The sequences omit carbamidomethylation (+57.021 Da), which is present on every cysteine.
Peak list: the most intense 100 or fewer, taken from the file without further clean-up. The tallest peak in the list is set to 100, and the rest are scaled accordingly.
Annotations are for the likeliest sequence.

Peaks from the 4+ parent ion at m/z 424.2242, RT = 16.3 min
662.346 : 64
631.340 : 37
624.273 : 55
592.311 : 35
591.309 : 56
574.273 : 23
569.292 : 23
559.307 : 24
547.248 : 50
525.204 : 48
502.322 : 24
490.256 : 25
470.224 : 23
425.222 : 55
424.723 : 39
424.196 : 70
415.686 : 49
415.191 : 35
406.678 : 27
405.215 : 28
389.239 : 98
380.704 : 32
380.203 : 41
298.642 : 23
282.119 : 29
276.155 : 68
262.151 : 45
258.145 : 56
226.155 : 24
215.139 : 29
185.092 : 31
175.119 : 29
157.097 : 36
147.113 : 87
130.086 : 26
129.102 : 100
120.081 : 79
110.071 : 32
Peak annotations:
110.071: H immonium
129.102: y1-H2O+
130.086: y1-NH3+
147.113: y1+
226.155: int(PK)
258.145: y2-H2O+
276.155: y2+
282.119: b3+
389.239: y3+
470.224: int(PKED)
502.322: y4+
525.204: b5+
547.248: b10++
569.292: int(PKEDV)
624.273: b6+
Best match: SGHQDVPKEDVIIEK (99%)
Calculated mass: 1692.8683 Da
Mass error: -0.3 ppm
Matched intensity: 45%
Bonds covered: 8 of 14
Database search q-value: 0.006
Order not shown by the fragments: S1-H3, Q4-D5, P7-D10

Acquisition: Recorded for this sample: material: biological traces on historical clothing; extract: SDS-PAGE single band, trypsin digest. The protease used was trypsin. Mass spectrometer: Orbitrap Astral.